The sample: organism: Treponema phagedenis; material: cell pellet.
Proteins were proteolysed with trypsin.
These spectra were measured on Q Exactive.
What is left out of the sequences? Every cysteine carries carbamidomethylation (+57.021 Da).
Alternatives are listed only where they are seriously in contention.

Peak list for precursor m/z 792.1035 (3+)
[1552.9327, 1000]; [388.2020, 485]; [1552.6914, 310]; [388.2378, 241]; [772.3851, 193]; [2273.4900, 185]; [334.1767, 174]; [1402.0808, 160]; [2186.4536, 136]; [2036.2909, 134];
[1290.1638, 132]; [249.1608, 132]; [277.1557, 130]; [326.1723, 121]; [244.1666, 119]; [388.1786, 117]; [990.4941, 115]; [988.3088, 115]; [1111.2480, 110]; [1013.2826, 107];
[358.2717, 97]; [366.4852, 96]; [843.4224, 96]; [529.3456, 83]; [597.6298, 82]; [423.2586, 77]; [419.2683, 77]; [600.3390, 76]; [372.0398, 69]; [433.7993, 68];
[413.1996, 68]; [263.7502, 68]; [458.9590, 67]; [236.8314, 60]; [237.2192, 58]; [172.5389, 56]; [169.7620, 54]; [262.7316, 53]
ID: YLGIPIDLLSVTVFAGDEQVPK
Estimated probability: 90%
Modifications: none
Formula: C111H176N24O33
Monoisotopic mass: 2373.2832 Da
Explained intensity: 19%
Cleavages seen: 7 of 21
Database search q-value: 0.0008
Source protein: Alanine--tRNA ligase (alaS, A0A0B7GYM9)
Residues: 117-138
Observed mass: 2373.289 Da
Fragment matches: 244.1666 y2, 249.1608 a2, 277.1557 b2, 334.1767 b3, 600.3390 y5, 772.3851 y7, 843.4224 y8, 990.4941 y9